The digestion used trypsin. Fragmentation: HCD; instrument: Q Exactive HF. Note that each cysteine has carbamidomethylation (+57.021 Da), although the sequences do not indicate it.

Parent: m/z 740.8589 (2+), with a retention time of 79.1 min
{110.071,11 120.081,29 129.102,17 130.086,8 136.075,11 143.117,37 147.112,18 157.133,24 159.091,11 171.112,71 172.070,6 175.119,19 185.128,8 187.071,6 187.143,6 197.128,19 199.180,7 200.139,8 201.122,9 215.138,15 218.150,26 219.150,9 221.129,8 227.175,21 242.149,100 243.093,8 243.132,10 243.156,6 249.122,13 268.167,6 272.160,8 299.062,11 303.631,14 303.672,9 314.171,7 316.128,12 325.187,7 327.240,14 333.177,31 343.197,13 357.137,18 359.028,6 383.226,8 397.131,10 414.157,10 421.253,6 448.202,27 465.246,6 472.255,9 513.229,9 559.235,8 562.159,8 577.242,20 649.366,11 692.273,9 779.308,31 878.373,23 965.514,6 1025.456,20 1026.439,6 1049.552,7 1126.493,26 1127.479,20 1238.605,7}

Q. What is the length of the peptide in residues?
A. Length: 14 residues.

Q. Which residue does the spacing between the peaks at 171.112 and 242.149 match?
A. Measured gap 71.037 versus residue mass 71.037: a match to alanine (A).

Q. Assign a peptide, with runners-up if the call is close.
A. GLAITFVSDEN(+0.98)DAK
How sure: 0.99

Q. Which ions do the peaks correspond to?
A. 120.081 Imm-F, 129.102 y_1-H2O, 130.086 y_1-NH3, 143.117 a_2, 147.112 y_1, 157.133 int LA-CO, 171.112 b_2, 185.128 int LA, 187.071 int DA, 187.143 int IT-CO, 197.128 int IT-H2O, 200.139 y_2-H2O, 201.122 y_2-NH3, 215.138 int IT, 218.150 y_2, 221.129 int TF-CO, 242.149 b_3, 249.122 int TF, 333.177 y_3, 448.202 y_4, 513.229 y_9^2+, 559.235 y_5-H2O, 577.242 y_5, 692.273 y_6, 779.308 y_7, 878.373 y_8, 1025.456 y_9, 1126.493 y_10

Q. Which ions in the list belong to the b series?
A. b2 and b3.

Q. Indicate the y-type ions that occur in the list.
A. y1, y2, y3, y4, y5, y6, y7, y8, y9 and y10.